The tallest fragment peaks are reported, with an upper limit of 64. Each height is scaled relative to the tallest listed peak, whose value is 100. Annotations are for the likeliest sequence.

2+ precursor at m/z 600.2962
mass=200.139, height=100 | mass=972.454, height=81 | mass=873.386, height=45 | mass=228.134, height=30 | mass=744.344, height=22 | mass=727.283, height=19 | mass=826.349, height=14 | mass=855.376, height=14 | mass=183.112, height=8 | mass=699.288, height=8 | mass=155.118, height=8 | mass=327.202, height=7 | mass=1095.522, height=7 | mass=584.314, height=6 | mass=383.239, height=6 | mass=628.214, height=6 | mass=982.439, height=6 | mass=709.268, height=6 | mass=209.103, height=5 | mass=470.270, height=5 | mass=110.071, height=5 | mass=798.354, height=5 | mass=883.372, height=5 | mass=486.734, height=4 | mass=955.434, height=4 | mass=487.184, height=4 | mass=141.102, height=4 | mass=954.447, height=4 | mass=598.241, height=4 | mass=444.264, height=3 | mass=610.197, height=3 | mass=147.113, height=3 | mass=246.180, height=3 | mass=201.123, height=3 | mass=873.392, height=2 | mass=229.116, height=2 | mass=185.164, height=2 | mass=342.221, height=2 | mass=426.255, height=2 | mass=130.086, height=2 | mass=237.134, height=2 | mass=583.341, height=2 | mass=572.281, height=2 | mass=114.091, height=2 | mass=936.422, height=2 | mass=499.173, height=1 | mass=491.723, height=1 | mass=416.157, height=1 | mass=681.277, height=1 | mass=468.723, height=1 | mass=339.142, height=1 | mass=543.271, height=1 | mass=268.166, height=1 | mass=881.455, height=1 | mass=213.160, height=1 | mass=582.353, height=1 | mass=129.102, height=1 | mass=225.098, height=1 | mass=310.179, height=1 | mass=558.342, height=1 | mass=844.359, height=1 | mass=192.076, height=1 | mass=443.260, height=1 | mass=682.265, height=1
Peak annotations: y1 at 147.11, y2 at 246.18, y3 at 383.24, y4 at 470.27, y5 at 584.31, y6 at 744.34, y7 at 873.39, y8 at 972.45, y8²⁺ at 486.73, y9²⁺ at 543.27, b2 at 228.13, b3 at 327.20, y1-H2O at 129.10, y1-NH3 at 130.09, y7-H2O at 855.38, y8-H2O at 954.45, y8-NH3 at 955.43, b3-NH3 at 310.18, a2 at 200.14, IV-CO internal at 185.16, VE-CO internal at 201.12, IV internal at 213.16, SH internal at 225.10, VE internal at 229.12, HV internal at 237.13, NSH internal at 339.14, C[Carbamidomethyl]NSH internal at 499.17, imm(H) at 110.07
Peptide call: NIVEC[Carbamidomethyl]NSHVK
Confidence: almost certain
Formula: C49H82N16O17S
Precursor error: +1.2 ppm
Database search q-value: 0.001
Order not fixed by the main ion series: none

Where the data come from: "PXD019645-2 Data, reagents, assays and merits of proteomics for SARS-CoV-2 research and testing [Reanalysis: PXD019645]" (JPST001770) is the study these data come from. enzyme=trypsin. What were the spectra measured on? Orbitrap Fusion Lumos.